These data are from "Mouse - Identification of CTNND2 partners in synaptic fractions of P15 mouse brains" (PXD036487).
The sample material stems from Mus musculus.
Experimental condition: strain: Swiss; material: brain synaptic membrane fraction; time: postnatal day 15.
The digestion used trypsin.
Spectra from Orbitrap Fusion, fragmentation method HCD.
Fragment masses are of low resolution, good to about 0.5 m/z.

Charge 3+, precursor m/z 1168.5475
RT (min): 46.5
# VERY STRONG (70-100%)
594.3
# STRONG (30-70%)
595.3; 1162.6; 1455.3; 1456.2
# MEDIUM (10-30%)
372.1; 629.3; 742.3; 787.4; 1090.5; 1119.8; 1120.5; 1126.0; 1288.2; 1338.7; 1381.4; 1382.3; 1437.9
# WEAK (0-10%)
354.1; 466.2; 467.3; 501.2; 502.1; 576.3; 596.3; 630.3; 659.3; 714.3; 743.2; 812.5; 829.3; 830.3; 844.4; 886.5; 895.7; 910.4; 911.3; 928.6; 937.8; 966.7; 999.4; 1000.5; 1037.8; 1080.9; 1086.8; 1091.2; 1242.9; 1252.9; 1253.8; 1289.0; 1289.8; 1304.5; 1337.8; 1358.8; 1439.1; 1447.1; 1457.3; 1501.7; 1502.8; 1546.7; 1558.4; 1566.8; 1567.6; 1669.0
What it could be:
* AYHEQLSVAEITNACFEPANQM[Oxidation]VKCDPRHGK via the M+1 peak (35%)
Measured neutral mass: 3502.621 Da (M+1 peak)
Identified fragments:
mz,ion
354.1,b3-H2O
372.1,b3
501.2,b4
502.1,b4 iso1
576.3,y5-H2O
594.3,y5
595.3,y5 iso1
629.3,b5
630.3,b5 iso1
714.3,a6
742.3,b6
743.2,b6 iso1
812.5,y7
829.3,b7
910.4,b8-H2O
999.4,b9
1080.9,y19++
1090.5,y29+++
1119.8,b30+++
1162.6,precursor-H2O+++
1288.2,y23++
1337.8,y24++
1381.4,y25++
1437.9,y26++
1455.3,b26++
1501.7,y27++